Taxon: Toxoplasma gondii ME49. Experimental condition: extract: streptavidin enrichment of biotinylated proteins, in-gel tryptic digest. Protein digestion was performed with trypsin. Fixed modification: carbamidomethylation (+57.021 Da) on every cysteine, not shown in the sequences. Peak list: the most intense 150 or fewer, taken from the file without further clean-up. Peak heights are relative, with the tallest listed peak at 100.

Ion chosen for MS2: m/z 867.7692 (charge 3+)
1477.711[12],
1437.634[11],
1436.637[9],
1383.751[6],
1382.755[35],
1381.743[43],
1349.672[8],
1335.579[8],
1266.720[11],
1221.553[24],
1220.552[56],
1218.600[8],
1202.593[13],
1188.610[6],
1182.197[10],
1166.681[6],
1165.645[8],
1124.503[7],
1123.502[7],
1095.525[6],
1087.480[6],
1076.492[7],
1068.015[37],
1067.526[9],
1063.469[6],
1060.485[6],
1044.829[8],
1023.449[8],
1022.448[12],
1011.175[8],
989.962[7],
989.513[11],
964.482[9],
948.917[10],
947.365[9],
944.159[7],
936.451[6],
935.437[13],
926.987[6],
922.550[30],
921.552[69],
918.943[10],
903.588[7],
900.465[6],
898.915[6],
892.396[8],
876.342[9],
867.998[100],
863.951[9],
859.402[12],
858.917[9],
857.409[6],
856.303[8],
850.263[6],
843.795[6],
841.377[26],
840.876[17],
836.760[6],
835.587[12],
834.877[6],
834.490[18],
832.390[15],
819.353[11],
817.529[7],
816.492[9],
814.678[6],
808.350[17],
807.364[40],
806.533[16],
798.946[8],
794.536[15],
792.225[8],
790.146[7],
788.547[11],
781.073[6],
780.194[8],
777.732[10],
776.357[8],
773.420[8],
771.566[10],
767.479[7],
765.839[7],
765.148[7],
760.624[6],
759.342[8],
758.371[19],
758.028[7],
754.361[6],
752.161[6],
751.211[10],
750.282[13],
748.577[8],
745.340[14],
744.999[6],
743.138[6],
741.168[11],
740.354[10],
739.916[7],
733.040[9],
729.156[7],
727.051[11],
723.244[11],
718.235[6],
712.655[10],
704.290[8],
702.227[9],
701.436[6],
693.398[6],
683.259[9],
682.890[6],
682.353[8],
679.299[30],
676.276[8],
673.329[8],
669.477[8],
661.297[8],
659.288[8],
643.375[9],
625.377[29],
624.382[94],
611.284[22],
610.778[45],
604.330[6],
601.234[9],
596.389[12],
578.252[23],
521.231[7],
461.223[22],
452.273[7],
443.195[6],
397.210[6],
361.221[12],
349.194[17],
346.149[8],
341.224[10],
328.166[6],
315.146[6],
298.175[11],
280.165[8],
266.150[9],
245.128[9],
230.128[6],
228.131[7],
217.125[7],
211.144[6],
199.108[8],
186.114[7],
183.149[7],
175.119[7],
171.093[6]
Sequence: RLAPSVPLSPFTDPTSQGATGGDSSR
ID confidence: 0.99
Formula: C110H177N33O40; Precursor mass error: +1.0 ppm; Intensity explained: 38%; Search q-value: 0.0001; Source protein: AP2 domain transcription factor AP2IV-5 (AP2IV5, A0A125YK17); Organism: Toxoplasma gondii
Fragment assignments:
- 175.119: y1+
- 521.231: y5+
- 578.252: y6+
- 679.299: y7+
- 807.364: y9+
- 1022.448: y11+
- 1123.502: y12+
- 1220.552: y13+
- 610.778: y13++
- 1335.579: y14+
- 1436.637: y15+
- 840.876: y17++
- 754.361: y23+++
- 624.382: b6+
- 361.221: b7++
- 921.552: b9+
- 1266.720: b12+
- 1381.743: b13+
- 659.288: y14-H2O++
- 452.273: b9-H2O++
- 596.389: a6+
- 280.165: internal PLS-H2O
- 298.175: internal PLS
- 611.284: y13++ M+1
- 841.377: y17++ M+1
- 922.550: b9+ M+1
- 1023.449: y11+ M+1
- 1124.503: y12+ M+1
- 1221.553: y13+ M+1
- 1382.755: b13+ M+1
- 1383.751: b13+ M+2
- 1437.634: y15+ M+1